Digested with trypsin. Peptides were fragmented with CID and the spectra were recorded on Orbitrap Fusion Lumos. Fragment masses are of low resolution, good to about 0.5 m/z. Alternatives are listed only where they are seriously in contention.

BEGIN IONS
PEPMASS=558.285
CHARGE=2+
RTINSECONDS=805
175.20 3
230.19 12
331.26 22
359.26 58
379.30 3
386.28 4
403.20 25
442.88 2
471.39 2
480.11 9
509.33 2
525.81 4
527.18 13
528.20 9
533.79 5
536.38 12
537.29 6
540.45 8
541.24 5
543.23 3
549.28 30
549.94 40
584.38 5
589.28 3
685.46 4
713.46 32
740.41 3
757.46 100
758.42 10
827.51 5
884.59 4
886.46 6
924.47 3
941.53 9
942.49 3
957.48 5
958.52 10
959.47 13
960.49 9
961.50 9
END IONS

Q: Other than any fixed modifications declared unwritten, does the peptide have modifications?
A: Yes, it has a TMT 6/10/11-plex tag on the N-terminus.

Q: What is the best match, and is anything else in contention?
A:
  (+229.16)-EPAGENGGR	99%

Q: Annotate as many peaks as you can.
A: 175.20 [y1], 331.26 [a1], 359.26 [b1], 379.30 [y8++], 386.28 [y4-NH3], 403.20 [y4], 509.33 [b3-H2O], 527.18 [b3], 549.28 [precursor-H2O++], 584.38 [b4], 589.28 [y6], 685.46 [a5], 713.46 [b5], 740.41 [y8-NH3], 757.46 [y8], 758.42 [y8 iso1], 827.51 [b6], 884.59 [b7], 924.47 [b8-NH3], 941.53 [b8], 942.49 [b8 iso1]